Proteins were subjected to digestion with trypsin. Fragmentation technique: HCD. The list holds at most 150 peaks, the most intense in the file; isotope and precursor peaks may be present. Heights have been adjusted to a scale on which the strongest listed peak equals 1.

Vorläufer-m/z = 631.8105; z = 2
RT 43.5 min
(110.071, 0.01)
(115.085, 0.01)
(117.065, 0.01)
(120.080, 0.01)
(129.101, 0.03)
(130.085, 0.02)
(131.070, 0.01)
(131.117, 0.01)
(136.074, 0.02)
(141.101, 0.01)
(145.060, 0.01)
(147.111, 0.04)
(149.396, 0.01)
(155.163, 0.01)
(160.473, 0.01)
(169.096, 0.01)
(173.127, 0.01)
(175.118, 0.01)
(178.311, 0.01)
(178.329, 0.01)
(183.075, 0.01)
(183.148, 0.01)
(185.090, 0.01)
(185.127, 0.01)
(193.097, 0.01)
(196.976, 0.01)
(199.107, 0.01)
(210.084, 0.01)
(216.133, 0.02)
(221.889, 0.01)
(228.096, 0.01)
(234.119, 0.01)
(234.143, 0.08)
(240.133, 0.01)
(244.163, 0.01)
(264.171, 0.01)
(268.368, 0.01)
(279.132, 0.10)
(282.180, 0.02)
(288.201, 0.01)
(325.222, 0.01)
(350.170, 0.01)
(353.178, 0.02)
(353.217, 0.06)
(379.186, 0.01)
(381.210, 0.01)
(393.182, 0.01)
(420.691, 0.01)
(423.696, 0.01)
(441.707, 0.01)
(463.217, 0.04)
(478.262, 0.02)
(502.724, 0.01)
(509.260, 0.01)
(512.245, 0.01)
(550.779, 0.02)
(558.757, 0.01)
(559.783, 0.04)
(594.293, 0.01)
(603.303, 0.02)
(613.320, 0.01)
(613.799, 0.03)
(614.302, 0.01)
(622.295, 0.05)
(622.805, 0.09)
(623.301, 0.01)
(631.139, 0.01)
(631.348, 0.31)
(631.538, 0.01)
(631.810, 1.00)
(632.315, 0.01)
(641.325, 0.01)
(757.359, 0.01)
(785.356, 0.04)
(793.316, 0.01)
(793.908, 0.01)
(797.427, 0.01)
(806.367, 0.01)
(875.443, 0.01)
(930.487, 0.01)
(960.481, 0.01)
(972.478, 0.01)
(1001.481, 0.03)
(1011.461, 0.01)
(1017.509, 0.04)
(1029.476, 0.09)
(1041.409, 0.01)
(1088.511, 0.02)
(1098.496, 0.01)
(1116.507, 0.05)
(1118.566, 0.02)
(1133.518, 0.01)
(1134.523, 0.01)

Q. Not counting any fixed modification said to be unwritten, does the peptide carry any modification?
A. No, none to report.

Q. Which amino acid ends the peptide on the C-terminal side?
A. Residue: lysine (K).

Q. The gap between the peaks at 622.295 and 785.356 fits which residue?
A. Subtraction gives 163.061, which matches the residue mass of tyrosine (Y) (163.063).

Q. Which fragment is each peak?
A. y1 at 147.111; y2 at 234.143; y3 at 381.210; y4 at 478.262; y5 at 641.325; y6 at 797.427; y7 at 960.481; y8 at 1017.509; y8^2 at 509.260; y9 at 1118.566; y9^2 at 559.783; y10^2 at 603.303; b2 at 145.060; b6 at 622.295; b7 at 785.356; b7^2 at 393.182; b8^2 at 441.707; b9 at 1029.476; b10 at 1116.507; b10^2 at 558.757; y1-H2O at 129.101; y1-NH3 at 130.085; y2-H2O at 216.133; y9-H2O^2 at 550.779; y10-H2O^2 at 594.293; b3-H2O at 228.096; b9-H2O at 1011.461; b10-H2O at 1098.496; a2 at 117.065; a7 at 757.359; a9 at 1001.481; a10 at 1088.511; p-H2O^2 at 622.805; p^2 at 631.810; immonium F at 120.080; immonium Y at 136.074; p-H2O^2+i at 623.301; p^2+i at 632.315

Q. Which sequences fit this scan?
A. GSTGYRYPFSK 0.99

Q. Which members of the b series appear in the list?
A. b2, b6, b7, b8, b9 and b10.

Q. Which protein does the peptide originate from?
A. phenylalanine--tRNA ligase (Rt10032_c01g0063, A0A511K7R0, Rhodotorula toruloides), residues 334 to 344; number of other genes with the same peptide: 2.